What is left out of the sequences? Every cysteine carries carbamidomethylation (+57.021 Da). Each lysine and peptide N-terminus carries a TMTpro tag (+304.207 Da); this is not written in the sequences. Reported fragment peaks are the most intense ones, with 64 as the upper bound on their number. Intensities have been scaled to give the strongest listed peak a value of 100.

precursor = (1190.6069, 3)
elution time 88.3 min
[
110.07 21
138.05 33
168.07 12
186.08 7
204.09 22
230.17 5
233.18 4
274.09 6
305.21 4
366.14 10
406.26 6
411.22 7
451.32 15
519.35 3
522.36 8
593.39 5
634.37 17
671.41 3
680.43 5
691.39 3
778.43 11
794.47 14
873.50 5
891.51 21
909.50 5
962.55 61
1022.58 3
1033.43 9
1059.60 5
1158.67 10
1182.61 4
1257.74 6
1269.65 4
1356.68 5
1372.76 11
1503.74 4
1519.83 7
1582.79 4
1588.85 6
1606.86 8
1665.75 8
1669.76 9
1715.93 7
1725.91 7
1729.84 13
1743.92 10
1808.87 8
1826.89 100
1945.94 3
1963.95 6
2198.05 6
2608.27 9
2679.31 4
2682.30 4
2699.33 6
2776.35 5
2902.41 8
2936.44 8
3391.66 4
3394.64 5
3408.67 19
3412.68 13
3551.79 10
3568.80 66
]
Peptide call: TLDGSLAPVVDFSHPPEFSSCLDNSAAK
Confidence: firm, 99%
Not ruled out: n/a
PTMs: only the fixed ones | Elemental formula: C145[13C]14H247N35[15N]4O51S | Precursor error: -0.5 ppm | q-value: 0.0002 | Organism: Rattus norvegicus | Neutral mass: 3568.799 Da | Residues whose order the peaks leave open: P16-E17
Fragment ions: [(110.07, "H immonium"), (305.21, "tag ion"), (406.26, "b1"), (411.22, "int. PVVD"), (451.32, "y1"), (519.35, "b2"), (522.36, "y2"), (593.39, "y3"), (634.37, "b3"), (680.43, "y4"), (691.39, "b4"), (778.43, "b5"), (794.47, "y5"), (873.50, "b6-H2O"), (891.51, "b6"), (909.50, "y6"), (962.55, "b7"), (1022.58, "y7"), (1059.60, "b8"), (1158.67, "b9"), (1182.61, "y8"), (1257.74, "b10"), (1269.65, "y9"), (1356.68, "y10"), (1372.76, "b11"), (1503.74, "y11"), (1519.83, "b12"), (1582.79, "y27²⁺"), (1588.85, "b13-H2O"), (1606.86, "b13"), (1715.93, "a14"), (1725.91, "b14-H2O"), (1729.84, "y13"), (1743.92, "b14"), (1808.87, "y14-H2O"), (1826.89, "y14"), (1945.94, "y15-H2O"), (1963.95, "y15"), (2198.05, "y17"), (2608.27, "y21"), (2679.31, "y22"), (2776.35, "b23"), (2936.44, "y25")]

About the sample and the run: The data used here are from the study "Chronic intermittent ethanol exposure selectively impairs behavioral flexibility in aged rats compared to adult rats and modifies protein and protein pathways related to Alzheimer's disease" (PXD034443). Taxonomy: Rattus norvegicus. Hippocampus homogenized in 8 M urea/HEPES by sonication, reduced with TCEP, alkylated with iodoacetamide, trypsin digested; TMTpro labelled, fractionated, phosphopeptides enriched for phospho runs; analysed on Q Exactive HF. The sample: material: hippocampus; time: aged (70 weeks old at start); tmt mix: ethanol gavage and water gavage rats; fraction: 1. Cleaved with trypsin. The mass spectrometer used for acquisition was Q Exactive HF.